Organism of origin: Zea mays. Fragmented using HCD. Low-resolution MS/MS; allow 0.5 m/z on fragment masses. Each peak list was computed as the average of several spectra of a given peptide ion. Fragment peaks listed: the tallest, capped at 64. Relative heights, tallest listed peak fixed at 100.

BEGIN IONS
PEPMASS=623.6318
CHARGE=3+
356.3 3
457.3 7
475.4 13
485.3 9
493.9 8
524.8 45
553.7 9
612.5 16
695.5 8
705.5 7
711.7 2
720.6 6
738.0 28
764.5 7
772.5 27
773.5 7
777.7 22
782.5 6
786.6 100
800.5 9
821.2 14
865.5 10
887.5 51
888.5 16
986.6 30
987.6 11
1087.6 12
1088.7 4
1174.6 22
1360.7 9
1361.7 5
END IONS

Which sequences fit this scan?
LPSPNGESTVDC[+57.0215]HQISK
Estimated confidence: confident

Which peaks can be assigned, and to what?
786.6 y14 2+, 887.5 y7, 524.8 y14 3+, 986.6 y8, 738.0 y13 2+, 772.5 y6, 777.7 y14-H2O 2+, 1174.6 y10, 612.5 y5, 888.5 y7 iso1, 821.2 y15-H2O 2+, 475.4 y4, 1087.6 y9, 987.6 y8 iso1, 865.5 b9-H2O, 553.7 y15 3+, 1360.7 y12, 695.5 b7, 493.9 y8 2+, 773.5 y6 iso1, 764.5 b8-H2O, 457.3 y4-H2O, 782.5 b8, 1361.7 y12 iso1, 1088.7 y9 iso1